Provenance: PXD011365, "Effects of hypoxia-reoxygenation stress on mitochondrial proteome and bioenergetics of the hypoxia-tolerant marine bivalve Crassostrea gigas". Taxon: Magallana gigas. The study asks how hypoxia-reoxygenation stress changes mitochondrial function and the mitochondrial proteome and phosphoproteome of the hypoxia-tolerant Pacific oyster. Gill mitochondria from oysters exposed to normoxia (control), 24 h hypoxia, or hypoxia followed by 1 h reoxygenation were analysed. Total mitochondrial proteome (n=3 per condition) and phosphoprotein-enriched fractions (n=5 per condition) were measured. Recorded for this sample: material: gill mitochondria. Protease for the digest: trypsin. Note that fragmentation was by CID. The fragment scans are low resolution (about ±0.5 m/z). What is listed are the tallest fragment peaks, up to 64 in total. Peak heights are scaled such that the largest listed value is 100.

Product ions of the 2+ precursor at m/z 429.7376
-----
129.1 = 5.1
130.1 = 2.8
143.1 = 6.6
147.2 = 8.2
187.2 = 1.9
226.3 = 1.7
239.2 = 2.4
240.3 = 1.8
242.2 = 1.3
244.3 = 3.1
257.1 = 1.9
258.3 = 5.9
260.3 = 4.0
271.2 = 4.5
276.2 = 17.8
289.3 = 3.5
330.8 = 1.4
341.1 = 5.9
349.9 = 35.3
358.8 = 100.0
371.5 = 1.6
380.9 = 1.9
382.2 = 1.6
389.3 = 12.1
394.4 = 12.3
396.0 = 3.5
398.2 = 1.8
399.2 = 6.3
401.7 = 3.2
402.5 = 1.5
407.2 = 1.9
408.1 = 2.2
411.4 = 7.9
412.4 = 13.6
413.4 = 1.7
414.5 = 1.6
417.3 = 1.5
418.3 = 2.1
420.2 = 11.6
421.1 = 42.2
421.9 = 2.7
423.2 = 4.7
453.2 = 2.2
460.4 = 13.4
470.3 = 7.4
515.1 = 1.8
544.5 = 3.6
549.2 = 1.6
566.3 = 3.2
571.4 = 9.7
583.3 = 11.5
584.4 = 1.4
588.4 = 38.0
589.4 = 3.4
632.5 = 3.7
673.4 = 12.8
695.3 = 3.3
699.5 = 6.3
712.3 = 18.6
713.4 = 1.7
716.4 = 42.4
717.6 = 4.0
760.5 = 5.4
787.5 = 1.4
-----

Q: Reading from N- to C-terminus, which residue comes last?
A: K, lysine.

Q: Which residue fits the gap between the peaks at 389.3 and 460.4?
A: The step is 71.1; alanine (A) has residue mass 71.0 and matches it.

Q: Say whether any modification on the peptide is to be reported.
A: No, there is none to report.

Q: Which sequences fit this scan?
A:
1. AAQQAIEK [secure]

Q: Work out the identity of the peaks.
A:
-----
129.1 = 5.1 y1-H2O
130.1 = 2.8 unknown
143.1 = 6.6 b2
147.2 = 8.2 y1
187.2 = 1.9 unknown
226.3 = 1.7 unknown
239.2 = 2.4 unknown
240.3 = 1.8 unknown
242.2 = 1.3 unknown
244.3 = 3.1 unknown
257.1 = 1.9 unknown
258.3 = 5.9 y2-H2O
260.3 = 4.0 unknown
271.2 = 4.5 b3
276.2 = 17.8 y2
289.3 = 3.5 unknown
330.8 = 1.4 unknown
341.1 = 5.9 unknown
349.9 = 35.3 y6-H2O²⁺
358.8 = 100.0 y6²⁺
371.5 = 1.6 unknown
380.9 = 1.9 unknown
382.2 = 1.6 unknown
389.3 = 12.1 y3
394.4 = 12.3 y7²⁺
396.0 = 3.5 unknown
398.2 = 1.8 unknown
399.2 = 6.3 b4
401.7 = 3.2 unknown
402.5 = 1.5 unknown
407.2 = 1.9 unknown
408.1 = 2.2 unknown
411.4 = 7.9 unknown
412.4 = 13.6 unknown
413.4 = 1.7 unknown
414.5 = 1.6 unknown
417.3 = 1.5 unknown
418.3 = 2.1 unknown
420.2 = 11.6 unknown
421.1 = 42.2 p-H2O²⁺
421.9 = 2.7 unknown
423.2 = 4.7 unknown
453.2 = 2.2 b5-NH3
460.4 = 13.4 y4
470.3 = 7.4 b5
515.1 = 1.8 unknown
544.5 = 3.6 unknown
549.2 = 1.6 unknown
566.3 = 3.2 b6-NH3
571.4 = 9.7 y5-NH3
583.3 = 11.5 b6
584.4 = 1.4 b6 iso1
588.4 = 38.0 y5
589.4 = 3.4 y5 iso1
632.5 = 3.7 unknown
673.4 = 12.8 unknown
695.3 = 3.3 b7-NH3
699.5 = 6.3 y6-NH3
712.3 = 18.6 b7
713.4 = 1.7 b7 iso1
716.4 = 42.4 y6
717.6 = 4.0 y6 iso1
760.5 = 5.4 unknown
787.5 = 1.4 unknown
-----

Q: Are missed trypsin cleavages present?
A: No missed cleavages.

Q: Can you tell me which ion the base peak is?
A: Identity of m/z 358.8: y6²⁺ - the last 6 residues (QQAIEK), charge 2+.